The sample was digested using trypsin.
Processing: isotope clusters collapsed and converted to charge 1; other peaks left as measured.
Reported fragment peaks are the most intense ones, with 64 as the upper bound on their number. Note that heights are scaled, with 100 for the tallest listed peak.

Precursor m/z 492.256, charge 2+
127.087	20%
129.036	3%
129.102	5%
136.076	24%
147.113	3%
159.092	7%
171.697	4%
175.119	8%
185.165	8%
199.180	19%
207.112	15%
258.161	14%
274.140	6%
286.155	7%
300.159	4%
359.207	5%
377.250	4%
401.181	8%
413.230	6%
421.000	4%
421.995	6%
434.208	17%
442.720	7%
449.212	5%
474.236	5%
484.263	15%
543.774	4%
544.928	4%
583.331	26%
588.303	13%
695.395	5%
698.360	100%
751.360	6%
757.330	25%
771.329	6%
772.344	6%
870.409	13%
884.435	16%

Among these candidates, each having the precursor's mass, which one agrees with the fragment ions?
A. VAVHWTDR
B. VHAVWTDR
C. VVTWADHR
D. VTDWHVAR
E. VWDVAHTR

Choice E, VWDVAHTR.

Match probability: 99%
Matched peaks: [(175.119, "y(1)"), (413.230, "y(3)"), (484.263, "y(4)"), (583.331, "y(5)"), (698.360, "y(6)"), (884.435, "y(7)"), (442.720, "y(7)²⁺"), (286.155, "b(2)"), (401.181, "b(3)"), (434.208, "y(7)-NH3²⁺"), (258.161, "a(2)"), (159.092, "imm(W)")]